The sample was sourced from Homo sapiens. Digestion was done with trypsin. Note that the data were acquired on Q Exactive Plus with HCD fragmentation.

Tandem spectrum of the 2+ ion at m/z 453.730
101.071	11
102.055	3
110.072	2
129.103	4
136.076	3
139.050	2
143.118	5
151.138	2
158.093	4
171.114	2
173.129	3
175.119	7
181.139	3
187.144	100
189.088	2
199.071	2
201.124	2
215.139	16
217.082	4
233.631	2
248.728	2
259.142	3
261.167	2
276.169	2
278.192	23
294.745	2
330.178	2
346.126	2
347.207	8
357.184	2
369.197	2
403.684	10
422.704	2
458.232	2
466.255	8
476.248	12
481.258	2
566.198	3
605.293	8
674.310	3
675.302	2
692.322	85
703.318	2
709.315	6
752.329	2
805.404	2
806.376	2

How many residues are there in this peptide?
8 residues.

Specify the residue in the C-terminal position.
Arginine (R)

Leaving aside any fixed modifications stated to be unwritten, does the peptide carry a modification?
No, none to report.

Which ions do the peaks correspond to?
102.055 [imm E], 158.093 [y1-17], 173.129 [int LS-28], 175.119 [y1], 187.144 [a2], 189.088 [int SE-28], 199.071 [int SE-18], 201.124 [int LS], 215.139 [b2], 217.082 [int SE], 259.142 [y2-17], 276.169 [y2], 330.178 [y3-17], 346.126 [int SEE], 347.207 [y3], 458.232 [y4-18], 476.248 [y4], 605.293 [y5], 674.310 [y6-18], 675.302 [y6-17], 692.322 [y6], 805.404 [y7]

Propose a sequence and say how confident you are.
TLSEEATR, 99%

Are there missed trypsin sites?
There are none.

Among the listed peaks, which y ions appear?
y1, y2, y3, y4, y5, y6 and y7.

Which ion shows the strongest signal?
The signal at m/z 187.144 corresponds to a2, namely the first 2 residues (TL), charge 1+, minus CO.